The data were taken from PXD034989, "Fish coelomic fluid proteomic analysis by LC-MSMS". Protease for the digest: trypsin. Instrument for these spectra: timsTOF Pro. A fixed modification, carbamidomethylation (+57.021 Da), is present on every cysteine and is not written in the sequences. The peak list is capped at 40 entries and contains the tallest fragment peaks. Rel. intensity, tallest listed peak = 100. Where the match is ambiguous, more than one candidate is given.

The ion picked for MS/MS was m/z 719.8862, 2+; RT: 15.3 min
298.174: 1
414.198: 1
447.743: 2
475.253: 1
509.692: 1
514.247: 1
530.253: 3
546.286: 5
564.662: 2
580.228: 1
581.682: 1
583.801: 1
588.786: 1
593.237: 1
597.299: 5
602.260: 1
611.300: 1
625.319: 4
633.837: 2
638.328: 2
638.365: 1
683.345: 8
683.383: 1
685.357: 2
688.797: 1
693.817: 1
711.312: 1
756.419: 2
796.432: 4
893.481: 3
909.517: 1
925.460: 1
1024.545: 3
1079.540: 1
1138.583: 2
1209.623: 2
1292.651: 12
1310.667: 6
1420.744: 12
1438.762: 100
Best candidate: KTANDIIHADNVK
Posterior probability: 99%
Calculated mass: 1437.7576 Da; Explained intensity: 82%; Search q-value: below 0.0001; Residues whose order the peaks leave open: none
Assignments: 414.20 is internal-ANDI, 475.25 is y4+, 530.25 is b5+, 546.29 is y5+, 588.79 is b11-NH3++, 597.30 is b11++, 625.32 is b6-H2O+, 638.33 is b12-NH3++, 683.35 is y6+, 756.42 is b7+, 796.43 is y7+, 893.48 is b8+, 909.52 is y8+, 1024.55 is y9+, 1079.54 is b10+, 1138.58 is y10+, 1209.62 is y11+, 1292.65 is b12+, 1310.67 is y12+, 1438.76 is precursor+